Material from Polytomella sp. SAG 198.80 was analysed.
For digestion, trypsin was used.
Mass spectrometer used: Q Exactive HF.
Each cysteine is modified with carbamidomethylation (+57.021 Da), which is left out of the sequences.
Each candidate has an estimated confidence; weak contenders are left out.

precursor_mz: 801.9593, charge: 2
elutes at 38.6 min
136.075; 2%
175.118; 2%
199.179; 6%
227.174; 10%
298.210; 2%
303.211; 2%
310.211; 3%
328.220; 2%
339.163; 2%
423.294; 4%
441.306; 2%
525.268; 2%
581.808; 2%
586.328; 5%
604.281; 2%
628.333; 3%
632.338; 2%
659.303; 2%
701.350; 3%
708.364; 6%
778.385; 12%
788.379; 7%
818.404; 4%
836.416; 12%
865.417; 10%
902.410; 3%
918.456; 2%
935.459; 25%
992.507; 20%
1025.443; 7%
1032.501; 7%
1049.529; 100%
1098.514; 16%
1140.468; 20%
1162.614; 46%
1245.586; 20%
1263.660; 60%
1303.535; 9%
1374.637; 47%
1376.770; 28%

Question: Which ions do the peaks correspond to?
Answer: 175.118 y1 +R, 303.211 y2 +K, 708.364 y5 +FEE, 836.416 y6 +Q, 992.507 y8 +GV, 1049.529 y9 +G, 525.268 y9^2, 1162.614 y10 +L, 581.808 y10^2, 1263.660 y11 +T, 632.338 y11^2, 227.174 b2 +LL, 441.306 b4 +LT, 818.404 y6-18, 918.456 y7-17, 1032.501 y9-17, 423.294 b4-18, 199.179 a2, 310.211 internal LLT-18, 328.220 internal LLT

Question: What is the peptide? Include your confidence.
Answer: LLLTLGGVQFEEKR
Chance of being right: 99%
Probably mixed in: QVEFYFSDSNLPR (2+), giving 586.328 y5, 701.350 y6, 788.379 y7, 1098.514 y9, 1245.586 y10